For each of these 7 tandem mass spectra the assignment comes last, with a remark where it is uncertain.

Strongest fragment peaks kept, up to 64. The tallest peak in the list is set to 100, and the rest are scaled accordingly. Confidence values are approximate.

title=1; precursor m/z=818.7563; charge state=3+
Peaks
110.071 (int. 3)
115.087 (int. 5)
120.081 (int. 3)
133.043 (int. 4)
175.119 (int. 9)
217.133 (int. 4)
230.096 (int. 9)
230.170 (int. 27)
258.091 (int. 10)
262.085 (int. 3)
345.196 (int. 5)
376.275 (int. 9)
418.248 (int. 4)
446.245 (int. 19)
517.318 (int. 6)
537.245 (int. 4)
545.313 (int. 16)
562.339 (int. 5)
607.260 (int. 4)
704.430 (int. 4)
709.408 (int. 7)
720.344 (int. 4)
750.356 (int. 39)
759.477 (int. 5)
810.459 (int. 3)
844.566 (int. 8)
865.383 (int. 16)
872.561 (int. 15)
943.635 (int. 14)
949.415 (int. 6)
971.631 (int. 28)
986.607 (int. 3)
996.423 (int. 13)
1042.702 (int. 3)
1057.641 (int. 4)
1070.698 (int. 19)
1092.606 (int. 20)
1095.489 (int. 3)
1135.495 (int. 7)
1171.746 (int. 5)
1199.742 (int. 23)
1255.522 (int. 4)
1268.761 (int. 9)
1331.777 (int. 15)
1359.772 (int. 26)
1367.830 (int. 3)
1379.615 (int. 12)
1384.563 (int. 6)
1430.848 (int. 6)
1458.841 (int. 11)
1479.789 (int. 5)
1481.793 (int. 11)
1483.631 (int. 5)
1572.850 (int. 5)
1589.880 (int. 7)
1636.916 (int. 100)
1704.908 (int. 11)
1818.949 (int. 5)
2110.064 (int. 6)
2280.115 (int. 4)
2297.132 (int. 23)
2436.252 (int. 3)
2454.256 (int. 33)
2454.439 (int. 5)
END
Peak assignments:
C(cam) immonium 133.043
y1 175.119
whole tag 230.170
b1 345.196
y4 537.245
y6 750.356
b3 759.477
a4 844.566
y7 865.383
b4 872.561
a5 943.635
b5 971.631
y8 996.423
a6 1042.702
b6 1070.698
y9 1095.489
a7 1171.746
b7 1199.742
y10 1255.522
a8 1331.777
b8 1359.772
y11 1384.563
a9 1430.848
b9 1458.841
y12 1483.631
b10-NH3 1572.850
b10 1589.880
b11 1704.908
b12 1818.949
y16 2110.064
precursor 2454.256
Putative IDs:
- (+229.16)-DGK(+229.16)LVVEC(+57.02)VMN(+0.98)NVTC(+57.02)TR (near certain)
Modified residues: a TMT 6/10/11-plex tag on the N-terminus, a TMT 6/10/11-plex tag on K3, carbamidomethylation on C8, deamidation on N11 and carbamidomethylation on C15 | Formula: C96[13C]8H178N26[15N]2O33S3 | Theoretical neutral mass: 2453.2482 Da | Precursor mass error: -0.5 ppm | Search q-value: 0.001 | Source protein: Fatty acid-binding protein 5 (FABP5, Q01469) | Neutral mass: 2453.247 Da

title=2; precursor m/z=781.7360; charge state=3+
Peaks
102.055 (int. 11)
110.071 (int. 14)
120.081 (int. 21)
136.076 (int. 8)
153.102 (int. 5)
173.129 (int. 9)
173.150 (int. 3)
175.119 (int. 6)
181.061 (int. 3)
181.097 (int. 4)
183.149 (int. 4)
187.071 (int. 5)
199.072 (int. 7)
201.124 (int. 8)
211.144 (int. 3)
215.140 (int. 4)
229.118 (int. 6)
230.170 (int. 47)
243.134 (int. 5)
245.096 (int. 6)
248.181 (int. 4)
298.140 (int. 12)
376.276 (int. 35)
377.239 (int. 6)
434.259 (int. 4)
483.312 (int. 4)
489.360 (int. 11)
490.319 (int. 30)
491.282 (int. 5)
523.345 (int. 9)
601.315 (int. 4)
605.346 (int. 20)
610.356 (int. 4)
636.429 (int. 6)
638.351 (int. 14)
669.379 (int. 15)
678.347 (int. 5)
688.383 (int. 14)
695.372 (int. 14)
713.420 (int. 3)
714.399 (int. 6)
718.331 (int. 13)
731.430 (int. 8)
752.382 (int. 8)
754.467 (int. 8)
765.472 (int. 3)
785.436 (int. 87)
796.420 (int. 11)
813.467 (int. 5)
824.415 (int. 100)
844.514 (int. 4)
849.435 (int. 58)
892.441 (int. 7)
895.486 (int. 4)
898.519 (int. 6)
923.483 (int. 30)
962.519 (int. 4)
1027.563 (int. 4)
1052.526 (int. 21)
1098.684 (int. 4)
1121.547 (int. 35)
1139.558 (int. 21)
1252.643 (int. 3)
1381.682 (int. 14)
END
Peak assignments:
E immonium 102.055
F immonium 120.081
internal SI-CO 173.129
internal LP-CO 183.149
internal GE 187.071
internal SI 201.124
internal LP 211.144
internal IE-CO 215.140
internal EV 229.118
whole tag 230.170
internal IE 243.134
internal PM(+15.99) 245.096
y1 376.276
b1 377.239
b2 434.259
y2 490.319
b3 491.282
y3 605.346
a4 610.356
b4 638.351
y4-CH4SO 688.383
b5 695.372
y4 752.382
y5-CH4SO 785.436
a6 796.420
b6 824.415
y5 849.435
a7 895.486
y6-CH4SO 898.519
b7 923.483
y6 962.519
y7-CH4SO 1027.563
b8 1052.526
b9-H2O 1121.547
b9 1139.558
b10 1252.643
b11 1381.682
Putative IDs:
- (+229.16)-FGGFGEVESIELPM(+15.99)DNK(+229.16) (near certain)
Modified residues: a TMT 6/10/11-plex tag on the N-terminus, oxidation on M14 and a TMT 6/10/11-plex tag on K17 | Formula: C99[13C]8H165N21[15N]2O33S | Theoretical neutral mass: 2342.1870 Da | Precursor mass error: -0.4 ppm | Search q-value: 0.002 | Source protein: Heterogeneous nuclear ribonucleoprotein D0 (HNRNPD, Q14103) | Neutral mass: 2342.186 Da

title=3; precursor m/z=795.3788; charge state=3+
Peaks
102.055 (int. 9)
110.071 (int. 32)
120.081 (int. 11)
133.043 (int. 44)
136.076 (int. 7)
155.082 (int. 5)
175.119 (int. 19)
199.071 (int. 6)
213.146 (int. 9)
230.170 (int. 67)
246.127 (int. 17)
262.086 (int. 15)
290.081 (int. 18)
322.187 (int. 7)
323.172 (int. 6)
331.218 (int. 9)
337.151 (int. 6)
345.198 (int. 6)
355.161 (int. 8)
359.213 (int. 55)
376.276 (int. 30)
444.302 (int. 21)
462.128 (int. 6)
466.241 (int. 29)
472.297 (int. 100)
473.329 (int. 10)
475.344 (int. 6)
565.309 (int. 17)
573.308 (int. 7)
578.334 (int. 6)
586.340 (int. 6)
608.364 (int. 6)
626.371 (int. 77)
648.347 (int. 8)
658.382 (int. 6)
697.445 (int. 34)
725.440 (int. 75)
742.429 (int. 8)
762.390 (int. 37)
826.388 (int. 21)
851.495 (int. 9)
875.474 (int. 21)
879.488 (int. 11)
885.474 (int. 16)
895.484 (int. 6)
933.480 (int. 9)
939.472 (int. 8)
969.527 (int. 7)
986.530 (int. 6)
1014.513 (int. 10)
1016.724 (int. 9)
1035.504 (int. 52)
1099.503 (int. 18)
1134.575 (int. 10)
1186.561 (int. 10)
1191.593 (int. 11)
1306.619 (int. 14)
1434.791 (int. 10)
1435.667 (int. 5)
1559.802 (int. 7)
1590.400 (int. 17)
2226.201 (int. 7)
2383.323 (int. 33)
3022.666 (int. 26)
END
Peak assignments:
E immonium 102.055
F immonium 120.081
C(cam) immonium 133.043
internal PG 155.082
y1 175.119
whole tag 230.170
internal NM(+15.99) 262.086
internal C(+57.02)E 290.081
y2 322.187
a1 331.218
b1 359.213
a2 444.302
internal C(+57.02)EN(+0.98)G 462.128
y4 466.241
b2 472.297
y5 565.309
b4-H2O 608.364
b4 626.371
y6-CH4SO 648.347
a5 697.445
b5 725.440
y7-CH4SO 762.390
y7 826.388
y8-CH4SO 875.474
b6 885.474
y8 939.472
b7 1014.513
y9-CH4SO 1035.504
y9 1099.503
y10-CH4SO 1134.575
b9 1186.561
y11-CH4SO 1191.593
y12-CH4SO 1306.619
y13-CH4SO 1435.667
Putative IDs:
- (+229.16)-EIPGVC(+57.02)EN(+0.98)GVC(+57.02)INM(+15.99)VGSFR (near certain)
Modified residues: a TMT 6/10/11-plex tag on the N-terminus, carbamidomethylation on C6, deamidation on N8, carbamidomethylation on C11 and oxidation on M14 | Formula: C97[13C]4H163N26[15N]O33S3 | Theoretical neutral mass: 2383.1173 Da | Precursor mass error: -1.2 ppm | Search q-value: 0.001 | Source protein: Fibrillin-1 (FBN1, P35555) | Neutral mass: 2383.115 Da

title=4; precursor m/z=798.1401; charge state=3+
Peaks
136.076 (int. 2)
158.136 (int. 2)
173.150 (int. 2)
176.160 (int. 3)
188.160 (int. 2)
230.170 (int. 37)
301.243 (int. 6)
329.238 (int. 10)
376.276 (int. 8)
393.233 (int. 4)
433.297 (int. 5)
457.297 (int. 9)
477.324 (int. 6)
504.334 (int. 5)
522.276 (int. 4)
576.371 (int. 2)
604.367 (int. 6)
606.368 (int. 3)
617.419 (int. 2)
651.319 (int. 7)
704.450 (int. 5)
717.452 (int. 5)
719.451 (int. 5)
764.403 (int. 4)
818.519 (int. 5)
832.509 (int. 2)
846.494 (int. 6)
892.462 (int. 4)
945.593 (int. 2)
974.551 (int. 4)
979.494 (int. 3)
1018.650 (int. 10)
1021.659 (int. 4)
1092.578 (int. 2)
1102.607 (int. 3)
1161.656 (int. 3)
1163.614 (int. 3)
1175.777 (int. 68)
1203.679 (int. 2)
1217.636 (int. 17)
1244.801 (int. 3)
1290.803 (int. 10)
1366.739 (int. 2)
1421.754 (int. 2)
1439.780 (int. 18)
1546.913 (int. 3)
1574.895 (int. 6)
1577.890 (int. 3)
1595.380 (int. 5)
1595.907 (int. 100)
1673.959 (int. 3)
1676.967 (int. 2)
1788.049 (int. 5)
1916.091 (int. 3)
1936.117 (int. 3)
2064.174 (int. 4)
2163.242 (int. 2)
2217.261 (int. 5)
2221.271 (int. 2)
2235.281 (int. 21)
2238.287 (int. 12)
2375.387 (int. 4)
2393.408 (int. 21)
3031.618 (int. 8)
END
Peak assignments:
whole tag 230.170
a1 301.243
b1 329.238
y1 376.276
b2 457.297
y2 477.324
a3 576.371
b3 604.367
y3 606.368
b4 717.452
y4 719.451
y5 818.519
b5 846.494
b6 974.551
b7 1102.607
y6 1175.777
b8 1217.636
y7 1290.803
y9 1546.913
b9 1574.895
b10 1673.959
b12 1916.091
y12 1936.117
y13 2064.174
Putative IDs:
- (+229.16)-VQFLEQQN(+0.98)K(+229.16)VLETK(+229.16) (near certain)
Modified residues: a TMT 6/10/11-plex tag on the N-terminus, deamidation on N8, a TMT 6/10/11-plex tag on K9 and a TMT 6/10/11-plex tag on K14 | Formula: C100[13C]12H185N22[15N]3O31 | Theoretical neutral mass: 2391.3982 Da | Precursor mass error: +0.1 ppm | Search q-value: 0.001 | Source protein: Keratin, type II cytoskeletal 4 (KRT4, P19013) | Neutral mass: 2391.398 Da

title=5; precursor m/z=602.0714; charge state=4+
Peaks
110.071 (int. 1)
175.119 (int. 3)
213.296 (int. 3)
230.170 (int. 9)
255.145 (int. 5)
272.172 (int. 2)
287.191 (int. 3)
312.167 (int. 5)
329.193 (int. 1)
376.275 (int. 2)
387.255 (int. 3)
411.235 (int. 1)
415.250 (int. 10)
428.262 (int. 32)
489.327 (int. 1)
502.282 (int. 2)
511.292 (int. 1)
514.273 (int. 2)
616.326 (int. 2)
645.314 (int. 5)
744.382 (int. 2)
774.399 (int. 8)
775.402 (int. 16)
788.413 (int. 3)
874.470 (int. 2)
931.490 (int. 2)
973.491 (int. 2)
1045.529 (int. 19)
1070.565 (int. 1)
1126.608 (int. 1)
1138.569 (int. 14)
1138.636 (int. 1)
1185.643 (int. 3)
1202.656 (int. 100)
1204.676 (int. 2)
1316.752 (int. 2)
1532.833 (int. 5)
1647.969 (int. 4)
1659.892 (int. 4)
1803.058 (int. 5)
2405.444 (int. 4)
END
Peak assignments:
y1 175.119
whole tag 230.170
y2-NH3 255.145
y2 272.172
a2 387.255
b2 415.250
b3 502.282
y4 514.273
b4 616.326
y5 645.314
y6 744.382
b8 1316.752
b10 1532.833
Putative IDs:
- (+229.16)-NASNTEK(+229.16)LTDQVMQNPR selected as M+1 (near certain)
Modified residues: a TMT 6/10/11-plex tag on the N-terminus and a TMT 6/10/11-plex tag on K7 | Formula: C94[13C]8H172N28[15N]2O34S | Theoretical neutral mass: 2403.2582 Da | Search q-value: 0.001 | Source protein: Nucleosome assembly protein 1-like 4 (NAP1L4, Q99733) | Neutral mass: 2404.256 Da (M+1 peak)

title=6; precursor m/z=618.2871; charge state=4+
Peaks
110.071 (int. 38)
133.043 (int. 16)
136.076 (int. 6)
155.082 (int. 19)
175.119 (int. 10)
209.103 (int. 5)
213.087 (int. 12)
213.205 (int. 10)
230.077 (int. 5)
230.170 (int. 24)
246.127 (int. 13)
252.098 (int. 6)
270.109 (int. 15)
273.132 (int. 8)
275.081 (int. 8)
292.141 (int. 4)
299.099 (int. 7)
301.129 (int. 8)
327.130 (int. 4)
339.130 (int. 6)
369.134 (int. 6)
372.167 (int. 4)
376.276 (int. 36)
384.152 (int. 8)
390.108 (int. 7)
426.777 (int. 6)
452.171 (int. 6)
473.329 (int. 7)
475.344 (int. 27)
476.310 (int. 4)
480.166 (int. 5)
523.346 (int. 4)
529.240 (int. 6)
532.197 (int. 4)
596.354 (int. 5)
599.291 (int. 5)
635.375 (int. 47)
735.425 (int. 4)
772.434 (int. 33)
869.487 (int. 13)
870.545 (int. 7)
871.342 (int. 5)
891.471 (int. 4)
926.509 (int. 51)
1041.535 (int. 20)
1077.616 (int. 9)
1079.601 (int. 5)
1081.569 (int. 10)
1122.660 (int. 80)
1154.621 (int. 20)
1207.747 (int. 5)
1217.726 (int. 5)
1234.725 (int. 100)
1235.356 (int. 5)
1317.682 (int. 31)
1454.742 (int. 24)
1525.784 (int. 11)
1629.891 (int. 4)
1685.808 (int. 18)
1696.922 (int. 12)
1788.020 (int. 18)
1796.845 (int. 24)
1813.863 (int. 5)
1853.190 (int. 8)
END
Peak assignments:
H immonium 110.071
C(cam) immonium 133.043
Y immonium 136.076
b2 155.082
internal AH 209.103
internal PD 213.087
internal DN 230.077
whole tag 230.170
b3-H2O 252.098
b3 270.109
internal HY-CO 273.132
internal NC(+57.02) 275.081
internal GPH 292.141
internal HY 301.129
internal PDN 327.130
internal C(+57.02)AH 369.134
internal AHY 372.167
y1 376.276
b4 384.152
internal DNC(+57.02) 390.108
internal GPHC(+57.02) 452.171
y2 475.344
internal HYID 529.240
internal C(+57.02)AHY 532.197
y3 635.375
y4 772.434
y5 869.487
y6 926.509
y7 1041.535
y8 1154.621
y9 1317.682
y10 1454.742
y11 1525.784
y12 1685.808
y13-NH3 1796.845
y13 1813.863
Putative IDs:
- GPDNC(+57.02)IQC(+57.02)AHYIDGPHC(+57.02)VK(+229.16) (near certain)
Modified residues: carbamidomethylation on C5, carbamidomethylation on C8, carbamidomethylation on C17 and a TMT 6/10/11-plex tag on K19 | Formula: C101[13C]4H161N30[15N]O32S3 | Theoretical neutral mass: 2469.1191 Da | Precursor mass error: +0.1 ppm | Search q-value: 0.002 | Source protein: Epidermal growth factor receptor (EGFR, P00533) | Neutral mass: 2469.119 Da

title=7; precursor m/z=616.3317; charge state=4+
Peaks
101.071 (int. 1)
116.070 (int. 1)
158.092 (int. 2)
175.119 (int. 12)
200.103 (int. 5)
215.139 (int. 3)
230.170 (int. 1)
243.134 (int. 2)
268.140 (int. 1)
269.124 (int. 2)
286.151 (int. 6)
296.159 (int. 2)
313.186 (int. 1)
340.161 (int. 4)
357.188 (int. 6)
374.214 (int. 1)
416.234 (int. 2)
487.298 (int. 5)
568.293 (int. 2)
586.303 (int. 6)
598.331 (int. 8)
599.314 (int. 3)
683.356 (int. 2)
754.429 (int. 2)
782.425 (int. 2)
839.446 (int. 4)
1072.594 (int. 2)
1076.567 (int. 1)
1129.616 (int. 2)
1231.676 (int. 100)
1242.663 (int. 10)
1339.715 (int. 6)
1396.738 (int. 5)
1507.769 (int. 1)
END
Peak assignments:
Q immonium 101.071
y1-NH3 158.092
y1 175.119
whole tag 230.170
b2 416.234
b4-H2O 568.293
b4 586.303
b5 683.356
a6 754.429
b6 782.425
b7 839.446
y8 1072.594
y9 1129.616
y10 1242.663
y11 1339.715
y12 1396.738
y13-NH3 1507.769
Putative IDs:
- (+229.16)-GEP(+15.99)GPVGVQGPP(+15.99)GPAGEEGK(+229.16)R (likely)
Neutral mass: 2461.298 Da

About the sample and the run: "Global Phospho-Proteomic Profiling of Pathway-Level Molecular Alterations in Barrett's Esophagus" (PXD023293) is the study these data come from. The sample was obtained from Homo sapiens. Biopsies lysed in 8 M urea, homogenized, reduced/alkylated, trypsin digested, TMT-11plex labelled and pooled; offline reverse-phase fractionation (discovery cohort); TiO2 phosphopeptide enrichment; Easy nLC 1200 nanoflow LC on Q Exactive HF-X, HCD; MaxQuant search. Digestion: trypsin. Mass spectrometer used: Q Exactive HF-X. Processing: isotope clusters collapsed and converted to charge 1; other peaks left as measured.